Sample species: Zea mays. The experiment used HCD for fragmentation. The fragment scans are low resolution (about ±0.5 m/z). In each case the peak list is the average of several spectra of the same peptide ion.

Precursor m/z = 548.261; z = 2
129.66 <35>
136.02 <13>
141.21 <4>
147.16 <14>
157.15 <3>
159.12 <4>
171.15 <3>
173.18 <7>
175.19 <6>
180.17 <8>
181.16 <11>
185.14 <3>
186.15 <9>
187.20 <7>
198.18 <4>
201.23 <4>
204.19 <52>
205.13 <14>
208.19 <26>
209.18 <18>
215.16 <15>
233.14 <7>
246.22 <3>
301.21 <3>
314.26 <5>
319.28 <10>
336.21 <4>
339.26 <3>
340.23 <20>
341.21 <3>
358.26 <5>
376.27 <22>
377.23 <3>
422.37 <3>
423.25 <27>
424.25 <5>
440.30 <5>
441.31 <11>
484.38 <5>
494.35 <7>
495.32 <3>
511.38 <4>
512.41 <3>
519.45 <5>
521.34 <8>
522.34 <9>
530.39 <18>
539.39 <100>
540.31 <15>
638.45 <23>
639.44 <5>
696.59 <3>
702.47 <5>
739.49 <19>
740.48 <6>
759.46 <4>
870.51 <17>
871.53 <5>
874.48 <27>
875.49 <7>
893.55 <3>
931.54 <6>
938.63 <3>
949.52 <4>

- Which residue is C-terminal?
  Lysine [K].

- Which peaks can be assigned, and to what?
  y1 +K 147.16, y2 +G 204.19, y3 +D 319.28, y4 +G 376.27, y6 +VY 638.45, y7 +T 739.49, y8 +M 870.51, y9²⁺ +P 484.38, y2-H2O 186.15, y3-H2O 301.21, y4-H2O 358.26, y5-H2O 521.34, y5-NH3 522.34, b2-H2O 208.19, b3-H2O 339.26, b3-NH3 340.23, b4-H2O 440.30, b4-NH3 441.31, b6-H2O 702.47, b7-H2O 759.46, b8-H2O 874.48, b9-H2O 931.54, a2 198.18, y4+i 377.23, y6+i 639.44, y7+i 740.48, y8+i 871.53

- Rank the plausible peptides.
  {"QPMTVYGDGK": "99%"}